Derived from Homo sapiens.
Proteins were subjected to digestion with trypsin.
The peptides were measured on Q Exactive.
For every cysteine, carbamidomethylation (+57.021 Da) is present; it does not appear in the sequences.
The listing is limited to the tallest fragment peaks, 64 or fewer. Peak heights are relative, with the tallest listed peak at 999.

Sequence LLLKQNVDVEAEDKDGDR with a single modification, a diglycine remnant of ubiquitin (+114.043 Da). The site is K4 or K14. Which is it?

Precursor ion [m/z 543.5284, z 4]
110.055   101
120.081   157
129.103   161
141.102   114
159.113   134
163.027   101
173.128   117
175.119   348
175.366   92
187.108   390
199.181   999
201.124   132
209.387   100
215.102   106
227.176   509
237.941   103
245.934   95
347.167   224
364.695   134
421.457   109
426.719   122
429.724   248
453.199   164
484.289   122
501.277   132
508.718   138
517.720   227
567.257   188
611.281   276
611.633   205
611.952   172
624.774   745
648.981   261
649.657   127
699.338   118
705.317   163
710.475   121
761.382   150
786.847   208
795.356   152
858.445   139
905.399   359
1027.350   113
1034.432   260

The modified residue is K4: LLLK[+114.0429]QNVDVEAEDKDGDR. The evidence from y11++ at 624.774, y8 at 905.399 and y9 at 1034.432 fits K4 and not K14.

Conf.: high
Peak assignments: 175.119 -> y1; 187.108 -> internal VD-CO; 199.181 -> a2; 215.102 -> internal VD; 227.176 -> b2; 347.167 -> y3; 453.199 -> y8++; 484.289 -> internal LK[+114.0429]Q; 508.718 -> y9-H2O++; 517.720 -> y9++; 567.257 -> y10++; 611.281 -> y15+++; 624.774 -> y11++; 648.981 -> y16+++; 705.317 -> y6; 786.847 -> y14-NH3++; 795.356 -> y14++; 905.399 -> y8; 1034.432 -> y9